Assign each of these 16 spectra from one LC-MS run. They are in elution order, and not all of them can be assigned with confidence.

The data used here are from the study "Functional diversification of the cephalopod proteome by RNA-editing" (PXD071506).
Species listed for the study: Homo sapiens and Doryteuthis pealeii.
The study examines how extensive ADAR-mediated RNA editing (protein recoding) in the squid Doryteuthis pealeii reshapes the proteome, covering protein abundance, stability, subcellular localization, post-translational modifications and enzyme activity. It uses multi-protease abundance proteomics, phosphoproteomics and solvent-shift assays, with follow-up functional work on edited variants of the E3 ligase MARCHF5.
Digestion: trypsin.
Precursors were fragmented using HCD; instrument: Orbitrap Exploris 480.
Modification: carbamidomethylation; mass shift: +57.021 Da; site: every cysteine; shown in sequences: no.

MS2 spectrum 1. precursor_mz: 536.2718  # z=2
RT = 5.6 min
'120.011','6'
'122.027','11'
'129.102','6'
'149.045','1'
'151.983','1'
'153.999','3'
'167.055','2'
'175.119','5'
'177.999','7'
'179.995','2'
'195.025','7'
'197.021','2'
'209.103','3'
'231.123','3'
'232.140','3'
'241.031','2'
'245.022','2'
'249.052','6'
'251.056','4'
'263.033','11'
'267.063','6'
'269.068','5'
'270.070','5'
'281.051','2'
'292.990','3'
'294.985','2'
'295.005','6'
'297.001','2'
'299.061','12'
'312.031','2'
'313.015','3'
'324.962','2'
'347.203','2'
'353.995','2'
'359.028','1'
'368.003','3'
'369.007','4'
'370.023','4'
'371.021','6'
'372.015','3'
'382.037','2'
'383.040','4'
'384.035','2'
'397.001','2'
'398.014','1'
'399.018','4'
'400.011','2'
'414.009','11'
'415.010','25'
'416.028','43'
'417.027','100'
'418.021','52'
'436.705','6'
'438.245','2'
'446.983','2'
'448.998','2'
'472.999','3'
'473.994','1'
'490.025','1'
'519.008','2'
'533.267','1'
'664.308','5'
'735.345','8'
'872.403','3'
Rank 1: AKHAMADATR 90%
Calculated mass: 1070.5291 Da; Measured neutral mass: 1070.529 Da
Ions assigned: y7 (735.345), y8++ (436.705), y1 (175.119), y6 (664.308), y8 (872.403), y3 (347.203), y5 (533.267)

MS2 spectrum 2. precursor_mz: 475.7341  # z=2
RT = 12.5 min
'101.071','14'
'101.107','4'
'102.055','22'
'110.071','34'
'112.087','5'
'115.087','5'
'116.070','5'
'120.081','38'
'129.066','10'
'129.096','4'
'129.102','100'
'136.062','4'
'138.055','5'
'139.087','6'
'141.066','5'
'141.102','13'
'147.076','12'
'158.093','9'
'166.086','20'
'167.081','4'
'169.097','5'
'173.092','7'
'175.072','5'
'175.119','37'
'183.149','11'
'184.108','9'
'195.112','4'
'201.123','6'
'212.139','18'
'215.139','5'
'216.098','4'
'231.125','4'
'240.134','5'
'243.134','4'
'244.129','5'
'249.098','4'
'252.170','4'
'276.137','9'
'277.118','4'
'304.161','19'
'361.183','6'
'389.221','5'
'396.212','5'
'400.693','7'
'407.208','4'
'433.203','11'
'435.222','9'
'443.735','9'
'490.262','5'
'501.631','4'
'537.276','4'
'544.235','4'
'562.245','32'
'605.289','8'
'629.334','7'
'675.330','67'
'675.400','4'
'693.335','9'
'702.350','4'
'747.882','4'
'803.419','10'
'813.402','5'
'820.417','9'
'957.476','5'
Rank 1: KM[Oxidation]LEEER 80%; else none of these 20%
Measured neutral mass: 949.454 Da
Ions assigned: y5 (675.330), y1 (175.119), y4 (562.245), Imm-E (102.055), y2 (304.161), b2-CH4SO (212.139), y3 (433.203), b2 (276.137), y1-NH3 (158.093), parent-CH4SO++ (443.735), b3 (389.221), Imm-R-NH3 (112.087), y4-H2O (544.235), a1 (101.107)

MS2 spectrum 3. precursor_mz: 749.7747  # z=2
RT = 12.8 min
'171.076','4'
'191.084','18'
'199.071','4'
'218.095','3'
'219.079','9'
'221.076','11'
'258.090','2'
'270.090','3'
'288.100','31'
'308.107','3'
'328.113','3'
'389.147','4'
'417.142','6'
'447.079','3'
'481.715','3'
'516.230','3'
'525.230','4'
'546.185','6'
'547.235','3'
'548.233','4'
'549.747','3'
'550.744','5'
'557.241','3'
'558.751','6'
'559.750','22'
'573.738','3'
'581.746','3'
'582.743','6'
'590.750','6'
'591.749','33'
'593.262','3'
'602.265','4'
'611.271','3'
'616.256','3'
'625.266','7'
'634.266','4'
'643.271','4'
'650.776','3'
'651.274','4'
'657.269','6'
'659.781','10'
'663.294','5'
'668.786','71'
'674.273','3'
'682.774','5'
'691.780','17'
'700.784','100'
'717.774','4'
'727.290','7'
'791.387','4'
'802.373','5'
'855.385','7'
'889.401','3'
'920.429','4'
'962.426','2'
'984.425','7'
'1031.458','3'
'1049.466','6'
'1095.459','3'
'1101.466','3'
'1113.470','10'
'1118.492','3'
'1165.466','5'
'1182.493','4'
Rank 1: SMS[Phospho]EEKKSM[Oxidation]GSSD 99%
Calculated mass: 1497.5364 Da; Measured neutral mass: 1497.535 Da
Ions assigned: parent-H3PO4++ (700.784), y11-H3PO4++ (591.749), b3-H3PO4 (288.100), a2 (191.084), y2 (221.076), y10 (1113.470), b2 (219.079), y7 (727.290), y8 (855.385), y9 (984.425), b4-H3PO4 (417.142), b5-H3PO4 (546.185), b11-H3PO4++ (590.750), y10-CH4SO (1049.466), y12-H3PO4++ (657.269), b7-H3PO4 (802.373), y7-CH4SO (663.294), y11-H3PO4 (1182.493), y8-CH4SO (791.387), parent-CH4SO++ (717.774), b12-H3PO4++ (634.266), y9-CH4SO (920.429), y10-H2O++ (548.233), b10-H3PO4++ (547.235), b6-H3PO4 (674.273), y10++ (557.241), y10-H2O (1095.459), b8-H3PO4 (889.401), y3 (308.107)

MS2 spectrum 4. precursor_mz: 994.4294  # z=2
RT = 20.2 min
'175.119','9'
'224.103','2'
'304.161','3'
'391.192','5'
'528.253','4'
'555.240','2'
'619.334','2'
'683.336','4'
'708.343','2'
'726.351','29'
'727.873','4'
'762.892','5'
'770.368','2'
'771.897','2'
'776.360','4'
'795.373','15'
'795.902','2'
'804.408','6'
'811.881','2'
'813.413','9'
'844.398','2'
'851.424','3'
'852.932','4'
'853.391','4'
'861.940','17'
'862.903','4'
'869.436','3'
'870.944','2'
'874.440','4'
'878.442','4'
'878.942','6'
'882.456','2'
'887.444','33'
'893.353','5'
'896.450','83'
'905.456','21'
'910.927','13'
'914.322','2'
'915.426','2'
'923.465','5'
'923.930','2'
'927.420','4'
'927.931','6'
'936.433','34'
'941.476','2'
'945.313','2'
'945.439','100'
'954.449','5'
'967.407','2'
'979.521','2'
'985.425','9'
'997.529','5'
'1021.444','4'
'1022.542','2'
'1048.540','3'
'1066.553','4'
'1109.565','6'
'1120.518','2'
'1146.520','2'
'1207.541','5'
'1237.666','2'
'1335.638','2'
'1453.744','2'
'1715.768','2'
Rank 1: S[Phospho]PTASEKSVKS[Phospho]PTHSER 98%
Calculated mass: 1986.8449 Da; Measured neutral mass: 1986.844 Da
Ions assigned: parent-H3PO4++ (945.439), y6 (726.351), y16-H3PO4++ (861.940), y7-H3PO4 (795.373), y16++ (910.927), y15-H3PO4++ (813.413), parent-H2O++ (985.425), y1 (175.119), y10-H3PO4 (1109.565), b10-H3PO4 (997.529), y8-H3PO4 (923.465), y10 (1207.541), y7 (893.353), y3 (391.192), y14-H3PO4++ (762.892), y15-H2O++ (853.391), b7-H3PO4 (683.336), y8 (1021.444), y4 (528.253), y13++ (776.360), b9-H3PO4 (869.436), y2 (304.161), y14++ (811.881), y9-H3PO4 (1022.542), y11 (1335.638), b6-H3PO4 (555.240), b8-H3PO4 (770.368), y9 (1120.518), y13-H3PO4 (1453.744), y11-H3PO4 (1237.666), y11-H3PO4++ (619.334), y6-H2O (708.343), b9 (967.407), b16-H3PO4 (1715.768)

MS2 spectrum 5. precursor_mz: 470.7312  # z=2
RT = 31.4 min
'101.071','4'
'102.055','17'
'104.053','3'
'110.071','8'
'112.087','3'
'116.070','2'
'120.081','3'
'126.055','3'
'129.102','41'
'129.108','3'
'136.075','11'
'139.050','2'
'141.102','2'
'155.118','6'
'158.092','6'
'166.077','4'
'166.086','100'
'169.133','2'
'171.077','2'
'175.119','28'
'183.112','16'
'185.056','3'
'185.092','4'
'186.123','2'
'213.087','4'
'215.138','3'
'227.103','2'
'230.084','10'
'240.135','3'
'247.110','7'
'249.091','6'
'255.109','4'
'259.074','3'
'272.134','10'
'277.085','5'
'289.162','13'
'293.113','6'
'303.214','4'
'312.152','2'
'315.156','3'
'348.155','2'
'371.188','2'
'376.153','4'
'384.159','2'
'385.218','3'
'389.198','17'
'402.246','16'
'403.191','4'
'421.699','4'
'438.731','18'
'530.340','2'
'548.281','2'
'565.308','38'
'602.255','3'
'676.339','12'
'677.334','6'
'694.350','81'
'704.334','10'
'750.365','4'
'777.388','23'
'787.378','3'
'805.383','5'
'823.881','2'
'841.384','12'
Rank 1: VM[Oxidation]EYINR 98%
Calculated mass: 939.4484 Da; Measured neutral mass: 939.448 Da
Ions assigned: y5 (694.350), y4 (565.308), y1 (175.119), y6-CH4SO (777.388), parent-CH4SO++ (438.731), Imm-E (102.055), b2-CH4SO (183.112), y3 (402.246), y2 (289.162), y5-H2O (676.339), y6 (841.384), Imm-Y (136.075), y2-NH3 (272.134), b2 (247.110), y1-NH3 (158.092), b3 (376.153), Imm-R-NH3 (112.087), Imm-M (104.053), y3-NH3 (385.218), b3-CH4SO (312.152), a3 (348.155), y4-NH3 (548.281)

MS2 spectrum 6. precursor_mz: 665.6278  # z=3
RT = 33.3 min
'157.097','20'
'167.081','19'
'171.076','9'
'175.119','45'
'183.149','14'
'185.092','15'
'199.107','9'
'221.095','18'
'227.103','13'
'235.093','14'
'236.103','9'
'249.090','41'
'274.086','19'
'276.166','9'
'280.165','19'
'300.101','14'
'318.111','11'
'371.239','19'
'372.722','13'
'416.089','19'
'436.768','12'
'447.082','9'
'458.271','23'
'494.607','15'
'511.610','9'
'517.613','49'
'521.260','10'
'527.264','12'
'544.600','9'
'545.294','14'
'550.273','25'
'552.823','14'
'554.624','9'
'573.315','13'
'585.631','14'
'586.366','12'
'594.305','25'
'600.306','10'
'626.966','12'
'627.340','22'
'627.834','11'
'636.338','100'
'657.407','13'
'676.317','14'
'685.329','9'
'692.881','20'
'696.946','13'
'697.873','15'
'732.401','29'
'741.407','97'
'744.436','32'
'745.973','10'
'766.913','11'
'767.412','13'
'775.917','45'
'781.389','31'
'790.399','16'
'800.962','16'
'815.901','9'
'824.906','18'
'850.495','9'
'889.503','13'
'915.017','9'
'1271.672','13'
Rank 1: M[Oxidation]TS[Phospho]PIGS[Phospho]GSEKSAKSPVR 95%
Calculated mass: 1993.8581 Da; Measured neutral mass: 1993.862 Da
Ions assigned: y13-H3PO4++ (636.338), y15-H3PO4++ (741.407), y1 (175.119), b2 (249.090), y7 (744.436), y15-H2O++ (781.389), y4 (458.271), y14-H3PO4++ (692.881), y3 (371.239), b3 (416.089), y16-H3PO4++ (824.906), a2 (221.095), y15++ (790.399), b2-CH4SO (185.092), y13-H2O++ (676.317), y6 (657.407), y11++ (573.315), y13-H3PO4 (1271.672), y7++ (372.722), y8++ (436.768), y5 (586.366), y15+++ (527.264), b3-H3PO4 (318.111), y13++ (685.329)

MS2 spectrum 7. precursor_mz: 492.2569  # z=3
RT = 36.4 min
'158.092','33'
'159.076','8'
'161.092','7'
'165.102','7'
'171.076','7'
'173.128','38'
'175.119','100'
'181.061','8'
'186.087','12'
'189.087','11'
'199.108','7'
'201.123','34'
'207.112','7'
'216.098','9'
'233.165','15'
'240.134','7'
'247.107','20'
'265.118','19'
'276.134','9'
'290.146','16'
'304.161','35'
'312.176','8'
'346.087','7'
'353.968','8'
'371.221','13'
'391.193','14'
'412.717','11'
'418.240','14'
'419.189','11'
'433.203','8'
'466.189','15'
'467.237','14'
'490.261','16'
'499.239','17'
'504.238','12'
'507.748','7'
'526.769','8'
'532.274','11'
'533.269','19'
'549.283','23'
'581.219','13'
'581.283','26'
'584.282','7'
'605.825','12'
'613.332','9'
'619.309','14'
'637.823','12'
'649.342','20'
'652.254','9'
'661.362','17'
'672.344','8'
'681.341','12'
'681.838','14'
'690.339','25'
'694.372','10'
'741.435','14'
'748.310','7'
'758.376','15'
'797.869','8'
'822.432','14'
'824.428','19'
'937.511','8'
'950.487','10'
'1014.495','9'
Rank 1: LSLFQQGM[Oxidation]KNHR 85%; else none of these 15%
Calculated mass: 1473.7511 Da; Measured neutral mass: 1473.749 Da
Ions assigned: y1 (175.119), a2 (173.128), b2 (201.123), y1-NH3 (158.092), y9++ (581.283), y9-CH4SO++ (549.283), y11-CH4SO++ (649.342), y8-NH3++ (499.239), y6 (758.376), y11++ isotope (681.838), y7-CH4SO (822.432), y10++ (637.823), y10-CH4SO++ (605.825), y11++ (681.341), y6-CH4SO (694.372), y8-CH4SO (950.487), y8 (1014.495), y2 (312.176), y8++ (507.748)
Probable second peptide in the scan: KVQQELEDAEER [z=3] - y2 (304.161), y3 (433.203), y4 (504.238), b5 (613.332), y6 (748.310)

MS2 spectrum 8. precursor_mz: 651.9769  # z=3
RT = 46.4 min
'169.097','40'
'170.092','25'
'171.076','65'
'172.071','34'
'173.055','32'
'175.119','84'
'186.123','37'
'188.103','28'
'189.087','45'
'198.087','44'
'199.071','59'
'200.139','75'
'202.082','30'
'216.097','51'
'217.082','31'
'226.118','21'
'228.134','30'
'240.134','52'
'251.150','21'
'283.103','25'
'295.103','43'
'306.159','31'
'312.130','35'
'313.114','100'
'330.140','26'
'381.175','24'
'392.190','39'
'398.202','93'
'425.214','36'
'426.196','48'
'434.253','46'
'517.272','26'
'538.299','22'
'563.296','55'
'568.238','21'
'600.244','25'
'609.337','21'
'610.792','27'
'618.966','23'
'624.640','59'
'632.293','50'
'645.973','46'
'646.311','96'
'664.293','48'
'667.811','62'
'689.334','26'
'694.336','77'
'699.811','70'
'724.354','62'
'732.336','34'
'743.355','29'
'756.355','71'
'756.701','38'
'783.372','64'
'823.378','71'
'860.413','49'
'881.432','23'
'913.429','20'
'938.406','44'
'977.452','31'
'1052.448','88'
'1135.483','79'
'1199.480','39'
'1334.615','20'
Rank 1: QSNILAKM[Oxidation]NDEMEKMR 99%
Calculated mass: 1952.9118 Da; Measured neutral mass: 1952.909 Da
Ions assigned: b3-NH3 (313.114), parent-H2O+++ isotope (646.311), y8 (1052.448), y1 (175.119), y9-CH4SO (1135.483), y5 (694.336), internal-AK (200.139), y12++ (756.355), y6 (823.378), y11++ (699.811), y12-CH4SO++ (724.354), y11-CH4SO++ (667.811), b2-NH3 (199.071), y4 (563.296), b2 (216.097), y10-CH4SO++ (632.293), y10++ (664.293), b4-NH3 (426.196), y3 (434.253), parent-H2O+++ (645.973), b2-H2O (198.087), y7 (938.406), y9 (1199.480), b4-H2O (425.214), b3-H2O (312.130), y2 (306.159), internal-SN (202.082), internal-NI (228.134), a2 (188.103), b3 (330.140), y9++ (600.244), y15-CH4SO++ (881.432), b5-H2O (538.299), b6-H2O (609.337), y11-CH4SO (1334.615), y15++ (913.429)

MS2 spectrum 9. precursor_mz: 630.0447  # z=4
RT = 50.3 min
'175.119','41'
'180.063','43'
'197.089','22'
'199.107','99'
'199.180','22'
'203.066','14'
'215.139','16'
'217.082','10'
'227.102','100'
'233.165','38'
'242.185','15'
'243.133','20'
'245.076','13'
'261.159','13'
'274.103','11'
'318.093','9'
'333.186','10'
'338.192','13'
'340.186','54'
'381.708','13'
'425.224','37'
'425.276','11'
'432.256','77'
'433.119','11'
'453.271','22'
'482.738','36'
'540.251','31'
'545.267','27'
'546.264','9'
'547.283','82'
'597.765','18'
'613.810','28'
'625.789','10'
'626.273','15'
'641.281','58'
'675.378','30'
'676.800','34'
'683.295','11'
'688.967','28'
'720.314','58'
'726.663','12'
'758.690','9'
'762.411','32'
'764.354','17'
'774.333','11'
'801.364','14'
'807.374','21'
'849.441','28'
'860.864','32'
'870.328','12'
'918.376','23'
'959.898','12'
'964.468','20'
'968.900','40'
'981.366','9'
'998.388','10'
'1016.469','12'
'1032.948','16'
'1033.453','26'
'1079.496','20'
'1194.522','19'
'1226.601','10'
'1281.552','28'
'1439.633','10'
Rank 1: LKQT[Phospho]IKNGDSQHS[Phospho]ASSANVFPK 40%; else none of these 60%
Measured neutral mass: 2516.150 Da
Ions assigned: y13++ (720.314), y8++ (425.224), y12++ (676.800), y7 (762.411), y6 (675.378), y8 (849.441), b2 (242.185), y6++ (338.192), y7++ (381.708), y13 (1439.633), parent-NH3++++ (625.789)

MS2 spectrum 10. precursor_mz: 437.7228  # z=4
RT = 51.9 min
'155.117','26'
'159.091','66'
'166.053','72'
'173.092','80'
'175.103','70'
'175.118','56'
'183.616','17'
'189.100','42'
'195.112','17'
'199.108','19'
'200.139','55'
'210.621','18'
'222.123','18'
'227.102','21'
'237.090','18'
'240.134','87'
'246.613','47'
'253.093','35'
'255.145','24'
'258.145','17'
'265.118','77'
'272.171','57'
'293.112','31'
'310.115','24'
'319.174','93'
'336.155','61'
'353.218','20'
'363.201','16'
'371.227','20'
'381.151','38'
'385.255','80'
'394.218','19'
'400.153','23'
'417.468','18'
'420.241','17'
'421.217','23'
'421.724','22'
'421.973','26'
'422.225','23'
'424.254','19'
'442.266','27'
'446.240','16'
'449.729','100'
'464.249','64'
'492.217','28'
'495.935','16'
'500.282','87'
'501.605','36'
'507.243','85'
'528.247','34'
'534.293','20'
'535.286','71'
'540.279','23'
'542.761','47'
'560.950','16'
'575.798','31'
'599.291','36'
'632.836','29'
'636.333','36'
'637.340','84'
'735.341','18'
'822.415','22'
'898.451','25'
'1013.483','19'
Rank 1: not identified
Measured neutral mass: 1746.862 Da

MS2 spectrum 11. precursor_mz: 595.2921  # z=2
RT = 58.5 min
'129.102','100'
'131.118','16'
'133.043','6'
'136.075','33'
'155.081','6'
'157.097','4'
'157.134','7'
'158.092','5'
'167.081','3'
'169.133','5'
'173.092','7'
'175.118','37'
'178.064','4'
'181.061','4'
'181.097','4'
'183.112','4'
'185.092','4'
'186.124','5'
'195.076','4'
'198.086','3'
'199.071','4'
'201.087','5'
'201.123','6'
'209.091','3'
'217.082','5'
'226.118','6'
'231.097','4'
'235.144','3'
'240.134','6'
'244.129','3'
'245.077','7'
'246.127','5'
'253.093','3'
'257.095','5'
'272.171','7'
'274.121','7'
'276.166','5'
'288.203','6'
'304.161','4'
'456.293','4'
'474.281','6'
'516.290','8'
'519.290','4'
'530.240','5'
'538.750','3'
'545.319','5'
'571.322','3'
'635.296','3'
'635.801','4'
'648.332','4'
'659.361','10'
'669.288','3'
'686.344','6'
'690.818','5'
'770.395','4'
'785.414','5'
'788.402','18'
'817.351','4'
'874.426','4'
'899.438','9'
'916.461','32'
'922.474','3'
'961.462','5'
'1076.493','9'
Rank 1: LCQENAWLR 99%
Calculated mass: 1188.5710 Da; Measured neutral mass: 1188.570 Da
Ions assigned: y1 (175.118), y7 (916.461), y6 (788.402), y5 (659.361), y8 (1076.493), y7-NH3 (899.438), b2 (274.121), y3 (474.281), y2 (288.203), Imm-C(cam) (133.043), y8-NH3++ (530.240), y4 (545.319), a2 (246.127), y1-NH3 (158.092), y6-H2O (770.395), y8++ (538.750)

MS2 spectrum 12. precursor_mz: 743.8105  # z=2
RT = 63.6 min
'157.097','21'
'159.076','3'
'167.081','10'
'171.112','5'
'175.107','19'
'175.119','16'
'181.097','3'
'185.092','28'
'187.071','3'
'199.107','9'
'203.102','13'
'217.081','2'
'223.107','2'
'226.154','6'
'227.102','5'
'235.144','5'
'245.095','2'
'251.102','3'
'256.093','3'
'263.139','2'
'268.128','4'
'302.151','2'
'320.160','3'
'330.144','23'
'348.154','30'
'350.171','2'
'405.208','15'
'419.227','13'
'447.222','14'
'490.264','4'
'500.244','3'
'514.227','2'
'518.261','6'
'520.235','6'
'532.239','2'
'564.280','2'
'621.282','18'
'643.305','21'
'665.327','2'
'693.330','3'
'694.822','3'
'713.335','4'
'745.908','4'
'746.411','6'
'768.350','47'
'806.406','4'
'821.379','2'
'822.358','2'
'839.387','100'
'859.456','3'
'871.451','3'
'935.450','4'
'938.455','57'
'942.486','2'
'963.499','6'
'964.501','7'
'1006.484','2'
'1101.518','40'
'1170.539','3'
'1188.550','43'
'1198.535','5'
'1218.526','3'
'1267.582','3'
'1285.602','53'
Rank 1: TPS[Phospho]DAELEEM[Oxidation]IR 80%; else T[Phospho]PSDAELEEM[Oxidation]IR 10%
Positional isomers that this scan does not fully resolve.
Measured neutral mass: 1485.606 Da
Ions assigned under the best match: y1 (175.119), b2 (199.107), a2 (171.112), y6 (806.406), b3-H3PO4 (268.128), y7 (935.450), b2-H2O (181.097), y7-CH4SO (871.451), parent-H3PO4++ (694.822), y8-CH4SO (942.486), y4 (564.280), y8 (1006.484)

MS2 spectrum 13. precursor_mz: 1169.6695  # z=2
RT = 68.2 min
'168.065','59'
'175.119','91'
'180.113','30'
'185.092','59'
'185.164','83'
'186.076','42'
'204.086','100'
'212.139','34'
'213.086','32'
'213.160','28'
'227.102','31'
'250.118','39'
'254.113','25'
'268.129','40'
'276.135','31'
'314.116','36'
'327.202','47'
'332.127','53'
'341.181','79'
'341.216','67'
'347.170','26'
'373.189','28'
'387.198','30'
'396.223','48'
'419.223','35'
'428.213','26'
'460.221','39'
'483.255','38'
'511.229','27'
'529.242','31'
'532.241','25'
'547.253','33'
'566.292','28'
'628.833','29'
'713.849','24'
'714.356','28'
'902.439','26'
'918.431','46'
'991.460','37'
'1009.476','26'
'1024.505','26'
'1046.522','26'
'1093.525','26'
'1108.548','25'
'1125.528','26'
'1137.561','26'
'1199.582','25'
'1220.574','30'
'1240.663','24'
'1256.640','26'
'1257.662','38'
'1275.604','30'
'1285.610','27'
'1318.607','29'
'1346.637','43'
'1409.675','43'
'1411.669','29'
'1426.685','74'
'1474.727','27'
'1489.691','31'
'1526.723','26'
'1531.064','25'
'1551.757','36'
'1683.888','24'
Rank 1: none found
Measured neutral mass: 2337.324 Da

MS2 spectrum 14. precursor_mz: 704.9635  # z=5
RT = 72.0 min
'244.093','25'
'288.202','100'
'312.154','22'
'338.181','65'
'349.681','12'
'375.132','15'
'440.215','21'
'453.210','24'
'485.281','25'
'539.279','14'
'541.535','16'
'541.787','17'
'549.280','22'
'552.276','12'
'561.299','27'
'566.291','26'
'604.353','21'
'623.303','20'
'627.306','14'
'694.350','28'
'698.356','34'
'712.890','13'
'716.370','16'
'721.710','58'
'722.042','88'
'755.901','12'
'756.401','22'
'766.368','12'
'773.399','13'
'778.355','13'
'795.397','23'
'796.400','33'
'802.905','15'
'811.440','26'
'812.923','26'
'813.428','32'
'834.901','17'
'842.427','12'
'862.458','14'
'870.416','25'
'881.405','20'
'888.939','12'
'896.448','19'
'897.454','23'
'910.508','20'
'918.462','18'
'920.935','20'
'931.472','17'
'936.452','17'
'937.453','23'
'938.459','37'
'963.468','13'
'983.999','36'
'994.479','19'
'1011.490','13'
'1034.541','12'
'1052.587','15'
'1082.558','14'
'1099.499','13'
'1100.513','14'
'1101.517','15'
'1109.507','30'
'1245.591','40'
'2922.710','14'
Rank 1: none found
Measured neutral mass: 3519.781 Da
Part of the spectrum fits: KFVEVMSDYNTTQIDYR [z=3] - y2 (338.181), y3 (453.210), y4 (566.291), y5 (694.350), y6 (795.397), y7 (896.448), b8 (936.452)

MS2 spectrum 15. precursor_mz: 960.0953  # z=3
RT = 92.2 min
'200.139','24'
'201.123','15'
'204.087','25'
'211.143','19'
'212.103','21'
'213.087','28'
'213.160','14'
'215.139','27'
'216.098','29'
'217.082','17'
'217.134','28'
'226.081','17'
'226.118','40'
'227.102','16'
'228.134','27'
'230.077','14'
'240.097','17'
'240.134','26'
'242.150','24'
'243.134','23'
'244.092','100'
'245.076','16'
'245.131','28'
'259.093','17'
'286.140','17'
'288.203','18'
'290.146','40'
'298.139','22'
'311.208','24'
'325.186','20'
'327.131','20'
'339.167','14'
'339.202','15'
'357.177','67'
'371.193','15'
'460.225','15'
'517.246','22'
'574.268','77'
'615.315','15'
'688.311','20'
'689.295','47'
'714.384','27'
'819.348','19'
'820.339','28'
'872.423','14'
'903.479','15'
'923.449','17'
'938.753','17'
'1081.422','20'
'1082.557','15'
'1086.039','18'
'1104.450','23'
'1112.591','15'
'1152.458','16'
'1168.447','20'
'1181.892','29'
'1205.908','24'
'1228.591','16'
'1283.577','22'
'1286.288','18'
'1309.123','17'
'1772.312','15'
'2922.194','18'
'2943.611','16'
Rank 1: unknown
Measured neutral mass: 2877.264 Da

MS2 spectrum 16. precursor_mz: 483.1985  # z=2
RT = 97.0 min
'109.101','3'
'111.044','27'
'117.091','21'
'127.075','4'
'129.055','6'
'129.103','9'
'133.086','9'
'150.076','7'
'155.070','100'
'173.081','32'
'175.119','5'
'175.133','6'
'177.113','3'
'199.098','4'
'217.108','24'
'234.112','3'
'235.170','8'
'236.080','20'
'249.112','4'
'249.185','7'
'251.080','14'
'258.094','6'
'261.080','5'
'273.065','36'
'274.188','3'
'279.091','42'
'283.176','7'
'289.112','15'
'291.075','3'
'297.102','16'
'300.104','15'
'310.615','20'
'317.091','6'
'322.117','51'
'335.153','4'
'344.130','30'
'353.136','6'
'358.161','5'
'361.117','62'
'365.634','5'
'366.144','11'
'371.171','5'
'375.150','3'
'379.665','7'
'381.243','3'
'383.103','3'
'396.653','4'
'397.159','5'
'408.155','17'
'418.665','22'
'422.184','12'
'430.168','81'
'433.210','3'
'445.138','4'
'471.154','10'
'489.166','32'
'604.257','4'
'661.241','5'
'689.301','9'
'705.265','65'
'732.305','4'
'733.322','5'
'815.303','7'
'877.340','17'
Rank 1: not identified
Measured neutral mass: 964.382 Da